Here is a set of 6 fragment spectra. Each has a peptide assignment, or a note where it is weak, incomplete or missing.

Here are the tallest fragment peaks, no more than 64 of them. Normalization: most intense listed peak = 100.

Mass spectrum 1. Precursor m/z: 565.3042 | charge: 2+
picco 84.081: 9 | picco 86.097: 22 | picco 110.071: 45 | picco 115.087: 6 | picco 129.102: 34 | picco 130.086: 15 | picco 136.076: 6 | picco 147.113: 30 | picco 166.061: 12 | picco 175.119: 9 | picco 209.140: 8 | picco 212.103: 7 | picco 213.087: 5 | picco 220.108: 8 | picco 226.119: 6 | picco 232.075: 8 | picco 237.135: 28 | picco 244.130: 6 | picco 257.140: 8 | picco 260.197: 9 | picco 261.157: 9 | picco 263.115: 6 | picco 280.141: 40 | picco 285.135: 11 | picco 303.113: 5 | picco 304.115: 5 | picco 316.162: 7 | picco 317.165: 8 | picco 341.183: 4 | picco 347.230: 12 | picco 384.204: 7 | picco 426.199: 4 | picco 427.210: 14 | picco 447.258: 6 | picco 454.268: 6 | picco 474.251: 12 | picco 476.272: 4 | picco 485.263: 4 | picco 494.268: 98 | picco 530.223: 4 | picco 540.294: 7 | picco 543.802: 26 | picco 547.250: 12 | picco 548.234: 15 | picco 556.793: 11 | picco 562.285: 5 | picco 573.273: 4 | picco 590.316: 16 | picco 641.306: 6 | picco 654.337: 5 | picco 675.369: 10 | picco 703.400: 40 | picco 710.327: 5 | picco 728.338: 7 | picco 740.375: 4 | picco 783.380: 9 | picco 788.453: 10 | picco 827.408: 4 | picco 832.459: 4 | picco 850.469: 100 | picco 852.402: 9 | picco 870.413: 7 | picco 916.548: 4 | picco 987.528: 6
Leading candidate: [+42.0106]-VHFLNESIK via the M+1 peak
Confidence: 90%
Formula: C52H81N13O15; Bonds covered: 8 of 8; Neutral mass: 1128.594 Da (M+1 peak)
Annotation:
picco 84.081: 9 imm(K-NH3) | picco 86.097: 22 imm(L/I) | picco 110.071: 45 imm(H) | picco 115.087: 6 unassigned | picco 129.102: 34 y1-H2O | picco 130.086: 15 y1-NH3 | picco 136.076: 6 unassigned | picco 147.113: 30 y1 | picco 166.061: 12 unassigned | picco 175.119: 9 unassigned | picco 209.140: 8 unassigned | picco 212.103: 7 unassigned | picco 213.087: 5 unassigned | picco 220.108: 8 unassigned | picco 226.119: 6 unassigned | picco 232.075: 8 unassigned | picco 237.135: 28 unassigned | picco 244.130: 6 unassigned | picco 257.140: 8 internal HF-CO | picco 260.197: 9 y2 | picco 261.157: 9 internal FL | picco 263.115: 6 unassigned | picco 280.141: 40 unassigned | picco 285.135: 11 internal HF | picco 303.113: 5 unassigned | picco 304.115: 5 unassigned | picco 316.162: 7 unassigned | picco 317.165: 8 unassigned | picco 341.183: 4 unassigned | picco 347.230: 12 y3 | picco 384.204: 7 unassigned | picco 426.199: 4 unassigned | picco 427.210: 14 unassigned | picco 447.258: 6 unassigned | picco 454.268: 6 unassigned | picco 474.251: 12 unassigned | picco 476.272: 4 y4 | picco 485.263: 4 y8-H2O++ | picco 494.268: 98 y8++ | picco 530.223: 4 unassigned | picco 540.294: 7 unassigned | picco 543.802: 26 unassigned | picco 547.250: 12 unassigned | picco 548.234: 15 unassigned | picco 556.793: 11 unassigned | picco 562.285: 5 unassigned | picco 573.273: 4 unassigned | picco 590.316: 16 y5 | picco 641.306: 6 unassigned | picco 654.337: 5 unassigned | picco 675.369: 10 unassigned | picco 703.400: 40 y6 | picco 710.327: 5 unassigned | picco 728.338: 7 unassigned | picco 740.375: 4 unassigned | picco 783.380: 9 unassigned | picco 788.453: 10 unassigned | picco 827.408: 4 unassigned | picco 832.459: 4 y7-H2O | picco 850.469: 100 y7 | picco 852.402: 9 unassigned | picco 870.413: 7 unassigned | picco 916.548: 4 unassigned | picco 987.528: 6 y8

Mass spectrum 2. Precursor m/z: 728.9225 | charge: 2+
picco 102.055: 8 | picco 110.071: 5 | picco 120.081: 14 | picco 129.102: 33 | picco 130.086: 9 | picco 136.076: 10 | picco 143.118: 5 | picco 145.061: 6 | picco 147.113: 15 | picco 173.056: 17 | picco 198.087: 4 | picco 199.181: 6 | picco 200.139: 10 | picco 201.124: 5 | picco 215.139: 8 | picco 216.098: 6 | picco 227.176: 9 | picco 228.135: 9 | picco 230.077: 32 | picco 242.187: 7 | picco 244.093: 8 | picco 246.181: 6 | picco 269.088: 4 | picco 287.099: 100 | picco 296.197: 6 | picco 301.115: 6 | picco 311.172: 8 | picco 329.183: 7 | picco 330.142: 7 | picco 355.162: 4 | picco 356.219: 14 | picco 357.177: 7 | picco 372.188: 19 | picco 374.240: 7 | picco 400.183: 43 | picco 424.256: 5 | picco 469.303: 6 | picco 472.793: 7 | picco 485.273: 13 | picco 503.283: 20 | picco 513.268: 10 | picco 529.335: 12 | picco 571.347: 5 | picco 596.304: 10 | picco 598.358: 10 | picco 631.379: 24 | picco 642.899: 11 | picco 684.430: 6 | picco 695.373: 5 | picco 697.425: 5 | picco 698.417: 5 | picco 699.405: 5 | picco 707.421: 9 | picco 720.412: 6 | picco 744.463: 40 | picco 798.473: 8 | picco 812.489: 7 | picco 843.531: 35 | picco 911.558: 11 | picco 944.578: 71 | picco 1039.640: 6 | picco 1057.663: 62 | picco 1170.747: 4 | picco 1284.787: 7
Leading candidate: [+42.0106]-EGGILTVLKEQVK via the M+1 peak
Confidence: 99%
Formula: C65H114N16O21; Bonds covered: 11 of 12; Neutral mass: 1455.830 Da (M+1 peak)
Annotation:
picco 102.055: 8 imm(E) | picco 110.071: 5 unassigned | picco 120.081: 14 unassigned | picco 129.102: 33 y1-H2O | picco 130.086: 9 y1-NH3 | picco 136.076: 10 unassigned | picco 143.118: 5 unassigned | picco 145.061: 6 unassigned | picco 147.113: 15 y1 | picco 173.056: 17 unassigned | picco 198.087: 4 unassigned | picco 199.181: 6 unassigned | picco 200.139: 10 unassigned | picco 201.124: 5 unassigned | picco 215.139: 8 unassigned | picco 216.098: 6 unassigned | picco 227.176: 9 unassigned | picco 228.135: 9 internal GGI | picco 230.077: 32 unassigned | picco 242.187: 7 unassigned | picco 244.093: 8 unassigned | picco 246.181: 6 y2 | picco 269.088: 4 unassigned | picco 287.099: 100 unassigned | picco 296.197: 6 unassigned | picco 301.115: 6 unassigned | picco 311.172: 8 unassigned | picco 329.183: 7 unassigned | picco 330.142: 7 unassigned | picco 355.162: 4 unassigned | picco 356.219: 14 unassigned | picco 357.177: 7 internal EQV | picco 372.188: 19 unassigned | picco 374.240: 7 y3 | picco 400.183: 43 unassigned | picco 424.256: 5 unassigned | picco 469.303: 6 unassigned | picco 472.793: 7 y8++ | picco 485.273: 13 y4-H2O | picco 503.283: 20 y4 | picco 513.268: 10 unassigned | picco 529.335: 12 y9++ | picco 571.347: 5 unassigned | picco 596.304: 10 unassigned | picco 598.358: 10 unassigned | picco 631.379: 24 y5 | picco 642.899: 11 y12++ | picco 684.430: 6 unassigned | picco 695.373: 5 unassigned | picco 697.425: 5 unassigned | picco 698.417: 5 unassigned | picco 699.405: 5 unassigned | picco 707.421: 9 unassigned | picco 720.412: 6 unassigned | picco 744.463: 40 y6 | picco 798.473: 8 unassigned | picco 812.489: 7 unassigned | picco 843.531: 35 y7 | picco 911.558: 11 unassigned | picco 944.578: 71 y8 | picco 1039.640: 6 unassigned | picco 1057.663: 62 y9 | picco 1170.747: 4 y10 | picco 1284.787: 7 y12

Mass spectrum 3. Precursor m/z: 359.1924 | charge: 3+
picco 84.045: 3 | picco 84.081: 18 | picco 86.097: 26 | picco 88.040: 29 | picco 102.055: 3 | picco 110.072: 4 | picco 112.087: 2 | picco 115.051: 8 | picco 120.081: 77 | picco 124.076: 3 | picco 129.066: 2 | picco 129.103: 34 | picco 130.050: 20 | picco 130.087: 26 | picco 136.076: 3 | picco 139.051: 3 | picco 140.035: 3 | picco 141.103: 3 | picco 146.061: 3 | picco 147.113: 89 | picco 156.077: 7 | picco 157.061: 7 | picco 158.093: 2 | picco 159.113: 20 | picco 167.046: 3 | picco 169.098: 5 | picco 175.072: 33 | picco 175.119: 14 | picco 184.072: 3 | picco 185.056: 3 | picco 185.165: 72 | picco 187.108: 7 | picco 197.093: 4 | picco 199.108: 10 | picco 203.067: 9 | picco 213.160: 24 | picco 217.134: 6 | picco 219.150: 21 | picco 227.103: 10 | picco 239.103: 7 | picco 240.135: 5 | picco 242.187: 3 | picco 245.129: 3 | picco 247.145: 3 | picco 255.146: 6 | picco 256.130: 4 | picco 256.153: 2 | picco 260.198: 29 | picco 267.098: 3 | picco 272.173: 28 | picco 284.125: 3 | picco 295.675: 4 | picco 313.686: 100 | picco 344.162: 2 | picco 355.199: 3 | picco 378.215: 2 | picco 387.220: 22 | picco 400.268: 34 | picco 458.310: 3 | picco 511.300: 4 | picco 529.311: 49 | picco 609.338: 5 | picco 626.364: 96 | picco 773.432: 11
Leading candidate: no reliable match
Neutral mass: 1074.555 Da

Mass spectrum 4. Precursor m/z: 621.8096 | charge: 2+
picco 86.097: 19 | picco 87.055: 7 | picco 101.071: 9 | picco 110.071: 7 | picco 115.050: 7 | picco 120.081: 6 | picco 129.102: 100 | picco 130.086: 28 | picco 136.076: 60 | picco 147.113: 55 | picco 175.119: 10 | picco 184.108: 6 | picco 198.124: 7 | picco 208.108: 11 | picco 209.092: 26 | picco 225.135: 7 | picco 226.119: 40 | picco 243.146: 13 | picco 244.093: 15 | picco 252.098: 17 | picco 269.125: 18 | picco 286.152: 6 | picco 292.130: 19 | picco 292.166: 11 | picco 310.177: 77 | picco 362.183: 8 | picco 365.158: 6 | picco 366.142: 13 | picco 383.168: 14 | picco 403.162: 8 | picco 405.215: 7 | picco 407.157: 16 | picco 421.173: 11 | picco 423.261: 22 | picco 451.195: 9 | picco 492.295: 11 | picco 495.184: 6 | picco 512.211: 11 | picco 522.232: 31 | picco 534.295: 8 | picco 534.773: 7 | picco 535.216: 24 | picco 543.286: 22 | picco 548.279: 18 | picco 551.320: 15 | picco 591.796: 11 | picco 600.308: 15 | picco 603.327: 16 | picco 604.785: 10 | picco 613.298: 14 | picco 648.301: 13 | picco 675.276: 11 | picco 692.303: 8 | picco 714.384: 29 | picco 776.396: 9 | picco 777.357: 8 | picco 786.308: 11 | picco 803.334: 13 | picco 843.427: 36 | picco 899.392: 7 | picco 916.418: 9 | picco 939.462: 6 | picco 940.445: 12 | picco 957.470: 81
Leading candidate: [+42.0106]-N[+0.9840]KNEYQIYK
Confidence: 90%
Formula: C56H83N13O19; Bonds covered: 8 of 8; Neutral mass: 1241.605 Da
Annotation:
picco 86.097: 19 imm(L/I) | picco 87.055: 7 imm(N) | picco 101.071: 9 imm(Q) | picco 110.071: 7 unassigned | picco 115.050: 7 unassigned | picco 120.081: 6 unassigned | picco 129.102: 100 y1-H2O | picco 130.086: 28 y1-NH3 | picco 136.076: 60 imm(Y) | picco 147.113: 55 y1 | picco 175.119: 10 unassigned | picco 184.108: 6 unassigned | picco 198.124: 7 unassigned | picco 208.108: 11 unassigned | picco 209.092: 26 unassigned | picco 225.135: 7 unassigned | picco 226.119: 40 unassigned | picco 243.146: 13 internal KN | picco 244.093: 15 internal NE | picco 252.098: 17 unassigned | picco 269.125: 18 unassigned | picco 286.152: 6 unassigned | picco 292.130: 19 internal YQ | picco 292.166: 11 y2-H2O | picco 310.177: 77 y2 | picco 362.183: 8 unassigned | picco 365.158: 6 unassigned | picco 366.142: 13 unassigned | picco 383.168: 14 unassigned | picco 403.162: 8 internal EYQ-H2O | picco 405.215: 7 internal YQI | picco 407.157: 16 internal NEY | picco 421.173: 11 internal EYQ | picco 423.261: 22 y3 | picco 451.195: 9 unassigned | picco 492.295: 11 unassigned | picco 495.184: 6 unassigned | picco 512.211: 11 unassigned | picco 522.232: 31 unassigned | picco 534.295: 8 y4-NH3 | picco 534.773: 7 y8-NH3++ | picco 535.216: 24 internal NEYQ | picco 543.286: 22 y8++ | picco 548.279: 18 unassigned | picco 551.320: 15 y4 | picco 591.796: 11 unassigned | picco 600.308: 15 unassigned | picco 603.327: 16 unassigned | picco 604.785: 10 unassigned | picco 613.298: 14 precursor-NH3++ | picco 648.301: 13 unassigned | picco 675.276: 11 unassigned | picco 692.303: 8 unassigned | picco 714.384: 29 y5 | picco 776.396: 9 unassigned | picco 777.357: 8 unassigned | picco 786.308: 11 unassigned | picco 803.334: 13 unassigned | picco 843.427: 36 y6 | picco 899.392: 7 unassigned | picco 916.418: 9 unassigned | picco 939.462: 6 y7-H2O | picco 940.445: 12 y7-NH3 | picco 957.470: 81 y7

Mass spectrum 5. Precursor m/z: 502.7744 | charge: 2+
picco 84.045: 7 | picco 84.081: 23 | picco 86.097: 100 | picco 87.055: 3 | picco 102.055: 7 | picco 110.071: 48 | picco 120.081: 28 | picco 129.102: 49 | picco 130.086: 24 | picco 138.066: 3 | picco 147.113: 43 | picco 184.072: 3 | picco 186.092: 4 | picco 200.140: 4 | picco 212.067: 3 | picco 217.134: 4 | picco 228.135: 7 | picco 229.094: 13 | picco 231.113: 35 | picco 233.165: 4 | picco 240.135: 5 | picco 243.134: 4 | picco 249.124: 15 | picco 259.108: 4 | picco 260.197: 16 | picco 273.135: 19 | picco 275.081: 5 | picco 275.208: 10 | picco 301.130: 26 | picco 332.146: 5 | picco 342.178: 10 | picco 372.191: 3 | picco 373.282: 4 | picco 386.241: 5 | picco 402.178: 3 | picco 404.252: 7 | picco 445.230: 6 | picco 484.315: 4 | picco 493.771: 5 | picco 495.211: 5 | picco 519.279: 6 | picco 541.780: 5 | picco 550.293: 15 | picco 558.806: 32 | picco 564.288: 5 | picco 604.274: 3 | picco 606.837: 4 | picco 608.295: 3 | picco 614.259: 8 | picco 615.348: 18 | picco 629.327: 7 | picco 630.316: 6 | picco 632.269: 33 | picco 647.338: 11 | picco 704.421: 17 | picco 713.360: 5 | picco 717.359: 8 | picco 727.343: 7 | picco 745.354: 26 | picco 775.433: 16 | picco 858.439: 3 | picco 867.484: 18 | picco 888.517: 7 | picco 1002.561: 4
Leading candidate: unassigned
Neutral mass: 1003.534 Da

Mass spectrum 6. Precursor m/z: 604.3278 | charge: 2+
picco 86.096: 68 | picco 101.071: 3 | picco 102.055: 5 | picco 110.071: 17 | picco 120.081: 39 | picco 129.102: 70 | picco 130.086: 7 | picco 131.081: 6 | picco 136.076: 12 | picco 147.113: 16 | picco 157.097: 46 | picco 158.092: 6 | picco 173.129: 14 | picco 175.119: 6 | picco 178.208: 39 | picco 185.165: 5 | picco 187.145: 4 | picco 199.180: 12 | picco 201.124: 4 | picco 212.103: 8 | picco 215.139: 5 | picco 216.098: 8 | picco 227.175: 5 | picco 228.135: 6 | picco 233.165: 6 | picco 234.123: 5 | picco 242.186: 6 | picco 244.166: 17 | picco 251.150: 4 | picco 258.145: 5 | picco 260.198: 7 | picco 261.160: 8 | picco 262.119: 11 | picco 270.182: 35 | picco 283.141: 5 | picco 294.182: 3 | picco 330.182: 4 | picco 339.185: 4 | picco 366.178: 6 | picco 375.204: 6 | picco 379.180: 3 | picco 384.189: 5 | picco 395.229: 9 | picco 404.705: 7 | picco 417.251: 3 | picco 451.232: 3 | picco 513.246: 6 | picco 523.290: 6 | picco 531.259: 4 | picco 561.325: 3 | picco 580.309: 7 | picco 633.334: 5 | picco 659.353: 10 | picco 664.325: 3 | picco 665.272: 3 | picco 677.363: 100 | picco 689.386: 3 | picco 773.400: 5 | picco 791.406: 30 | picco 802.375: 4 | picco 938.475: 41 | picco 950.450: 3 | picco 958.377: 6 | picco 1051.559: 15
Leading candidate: [+42.0106]-IIFNPGGATFK via the M+1 peak
Confidence: 90%
Formula: C58H87N13O15; Bonds covered: 9 of 10; Neutral mass: 1206.641 Da (M+1 peak)
Annotation:
picco 86.096: 68 imm(L/I) | picco 101.071: 3 unassigned | picco 102.055: 5 unassigned | picco 110.071: 17 unassigned | picco 120.081: 39 imm(F) | picco 129.102: 70 y1-H2O | picco 130.086: 7 y1-NH3 | picco 131.081: 6 unassigned | picco 136.076: 12 unassigned | picco 147.113: 16 y1 | picco 157.097: 46 unassigned | picco 158.092: 6 unassigned | picco 173.129: 14 unassigned | picco 175.119: 6 unassigned | picco 178.208: 39 unassigned | picco 185.165: 5 unassigned | picco 187.145: 4 unassigned | picco 199.180: 12 unassigned | picco 201.124: 4 unassigned | picco 212.103: 8 internal NP | picco 215.139: 5 unassigned | picco 216.098: 8 unassigned | picco 227.175: 5 unassigned | picco 228.135: 6 unassigned | picco 233.165: 6 internal IF-CO | picco 234.123: 5 internal FN-CO | picco 242.186: 6 unassigned | picco 244.166: 17 unassigned | picco 251.150: 4 unassigned | picco 258.145: 5 unassigned | picco 260.198: 7 unassigned | picco 261.160: 8 internal IF | picco 262.119: 11 internal FN | picco 270.182: 35 unassigned | picco 283.141: 5 internal PGGA | picco 294.182: 3 y2 | picco 330.182: 4 y7-H2O++ | picco 339.185: 4 y7++ | picco 366.178: 6 unassigned | picco 375.204: 6 internal IFN | picco 379.180: 3 unassigned | picco 384.189: 5 internal PGGAT | picco 395.229: 9 y3 | picco 404.705: 7 unassigned | picco 417.251: 3 unassigned | picco 451.232: 3 unassigned | picco 513.246: 6 unassigned | picco 523.290: 6 y5 | picco 531.259: 4 internal PGGATF | picco 561.325: 3 unassigned | picco 580.309: 7 y6 | picco 633.334: 5 unassigned | picco 659.353: 10 y7-H2O | picco 664.325: 3 unassigned | picco 665.272: 3 unassigned | picco 677.363: 100 y7 | picco 689.386: 3 unassigned | picco 773.400: 5 y8-H2O | picco 791.406: 30 y8 | picco 802.375: 4 unassigned | picco 938.475: 41 y9 | picco 950.450: 3 unassigned | picco 958.377: 6 unassigned | picco 1051.559: 15 y10

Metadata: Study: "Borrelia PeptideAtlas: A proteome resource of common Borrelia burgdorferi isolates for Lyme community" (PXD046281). The origin of the sample is Borreliella burgdorferi. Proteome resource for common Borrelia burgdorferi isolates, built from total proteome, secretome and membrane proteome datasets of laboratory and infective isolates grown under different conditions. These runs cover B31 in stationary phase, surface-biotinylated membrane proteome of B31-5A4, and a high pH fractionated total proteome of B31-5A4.